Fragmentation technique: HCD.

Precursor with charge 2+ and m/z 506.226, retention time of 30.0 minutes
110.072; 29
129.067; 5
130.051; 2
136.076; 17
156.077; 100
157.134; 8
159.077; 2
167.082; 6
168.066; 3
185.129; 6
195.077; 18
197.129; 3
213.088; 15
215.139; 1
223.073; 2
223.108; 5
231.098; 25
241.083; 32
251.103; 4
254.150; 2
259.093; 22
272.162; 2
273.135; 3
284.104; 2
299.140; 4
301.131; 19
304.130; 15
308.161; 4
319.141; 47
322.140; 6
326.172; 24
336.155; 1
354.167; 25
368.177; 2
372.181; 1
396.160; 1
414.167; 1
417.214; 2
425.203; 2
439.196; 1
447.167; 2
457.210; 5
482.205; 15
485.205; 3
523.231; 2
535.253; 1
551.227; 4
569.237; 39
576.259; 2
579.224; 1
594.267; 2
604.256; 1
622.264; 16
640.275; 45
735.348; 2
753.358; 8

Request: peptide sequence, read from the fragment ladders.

In neutral form, the 2+ precursor at m/z 506.226 has a mass of 1010.437 Da.

Starting from water plus a proton (19.018), the y series reads from the C-terminus:
y1 156.077: +137.059 = H
y2 319.141: +163.064 = Y
y3 482.205: +163.064 = Y
y4 569.237: +87.032 = S
y5 640.275: +71.038 = A
y6 753.358: +113.083 = L/I
Last y ion to MH+: 258.09 = a gap consistent with E + E

The b-ion series, read from the N-terminus, with a start of 1.007 (one proton):
b2 259.093: +258.086 = a gap consistent with E + E
b3 372.181: +113.088 = L/I

What the steps support is [258.086 Da]LASYYH; they leave the rest open. L = Leu or Ile.

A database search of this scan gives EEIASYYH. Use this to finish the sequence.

258.086: EE, 258.085 by calculation
Peptide mass: 1010.435 Da (calculated).

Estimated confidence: 99%
Assigned peaks:
110.072 → imm. H
136.076 → imm. Y
156.077 → y1
157.134 → int(IA-CO)
159.077 → int(AS)
185.129 → int(IA)
223.108 → int(SY-CO)
231.098 → a2
241.083 → b2-H2O
251.103 → int(SY)
254.150 → int(IAS-H2O)
259.093 → b2
272.162 → int(IAS)
301.131 → y2-H2O
304.130 → int(ASY-H2O)
319.141 → y2
322.140 → int(ASY)
354.167 → b3-H2O
368.177 → y6-H2O^2+
372.181 → b3
396.160 → int(SYY-H2O)
414.167 → int(SYY)
425.203 → b4-H2O
482.205 → y3
485.205 → int(ASYY)
551.227 → y4-H2O
569.237 → y4
622.264 → y5-H2O
640.275 → y5
735.348 → y6-H2O
753.358 → y6